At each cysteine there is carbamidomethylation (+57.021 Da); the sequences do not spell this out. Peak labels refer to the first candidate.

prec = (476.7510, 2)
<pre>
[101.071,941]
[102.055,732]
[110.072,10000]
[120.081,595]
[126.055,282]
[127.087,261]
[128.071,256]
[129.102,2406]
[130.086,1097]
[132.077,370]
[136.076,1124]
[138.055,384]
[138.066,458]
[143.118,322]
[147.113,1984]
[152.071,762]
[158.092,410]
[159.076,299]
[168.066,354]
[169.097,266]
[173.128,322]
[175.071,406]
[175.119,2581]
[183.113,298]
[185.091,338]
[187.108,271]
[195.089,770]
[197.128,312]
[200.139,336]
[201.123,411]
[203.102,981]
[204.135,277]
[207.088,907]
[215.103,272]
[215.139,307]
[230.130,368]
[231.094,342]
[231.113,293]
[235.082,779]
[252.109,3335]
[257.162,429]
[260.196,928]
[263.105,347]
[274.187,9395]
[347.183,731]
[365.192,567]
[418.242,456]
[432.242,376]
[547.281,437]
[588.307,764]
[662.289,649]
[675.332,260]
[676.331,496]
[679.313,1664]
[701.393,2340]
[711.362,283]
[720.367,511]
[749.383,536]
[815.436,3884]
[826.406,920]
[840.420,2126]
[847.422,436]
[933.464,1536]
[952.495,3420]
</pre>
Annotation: 101.071: imm Q, 110.072: imm H, 158.092: y1-17, 175.119: y1, 187.108: int(DV-28), 215.103: int(DV), 235.082: b2-17, 252.109: b2, 257.162: y2-17, 274.187: y2, 347.183: b3-18, 365.192: b3, 588.307: y5, 662.289: b6-17, 679.313: b6, 701.393: y6, 815.436: y7, 952.495: precursor
First choice: HNLQADVR [99%]
Modified residues: none | Molecular formula: C39H65N15O13 | Theoretical neutral mass: 951.4886 Da | Intensity explained: 60% | Cleavages seen: 5 of 7 | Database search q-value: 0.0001 | Protein match: Prostaglandin E synthase 2 (ptges2, Q7ZUC7) | Observed mass: 951.487 Da

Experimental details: Species: Danio rerio. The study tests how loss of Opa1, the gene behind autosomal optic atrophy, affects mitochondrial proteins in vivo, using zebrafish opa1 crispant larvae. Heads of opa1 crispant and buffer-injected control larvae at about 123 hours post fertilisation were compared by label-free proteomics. Sample conditions: material: larval heads. Protein cleavage by trypsin. The mass spectrometer used for acquisition was Q Exactive. Fragments with a clear isotope pattern were recalculated as singly charged ions.